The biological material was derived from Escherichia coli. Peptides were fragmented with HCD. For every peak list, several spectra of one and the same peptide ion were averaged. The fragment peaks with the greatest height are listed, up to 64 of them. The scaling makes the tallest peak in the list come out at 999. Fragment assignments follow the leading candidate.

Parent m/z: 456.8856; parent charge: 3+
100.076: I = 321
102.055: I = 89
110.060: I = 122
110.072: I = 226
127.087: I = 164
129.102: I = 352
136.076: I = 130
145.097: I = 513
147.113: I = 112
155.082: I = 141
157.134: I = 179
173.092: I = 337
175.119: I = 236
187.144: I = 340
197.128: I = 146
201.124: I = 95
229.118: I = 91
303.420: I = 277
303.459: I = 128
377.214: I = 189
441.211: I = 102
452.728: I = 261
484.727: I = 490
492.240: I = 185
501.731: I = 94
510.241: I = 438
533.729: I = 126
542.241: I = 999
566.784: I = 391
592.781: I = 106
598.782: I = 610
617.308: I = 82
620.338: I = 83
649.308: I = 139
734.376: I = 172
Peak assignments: 175.119 y1, 377.214 y3, 492.240 y4, 620.338 y5, 734.376 y6, 441.211 y7++, 484.727 y8++, 542.241 y9++, 598.782 y10++, 649.308 y11++, 173.092 b2, 452.728 y8-CH4SO++, 510.241 y9-CH4SO++, 533.729 y9-NH3++, 566.784 y10-CH4SO++, 617.308 y11-CH4SO++, 155.082 b2-H2O, 145.097 a2, 201.124 int ID-CO, 229.118 int ID
Peptide: ATIDSM(ox)NKDTTR
Reliability: secure, 99%
Chemical formula: C53H93N17O23S
Matched intensity: 67%
Source protein: Uncharacterized protein YcgB (ycgB, P29013)
Protein's organism: Escherichia coli
Order taken from the database: none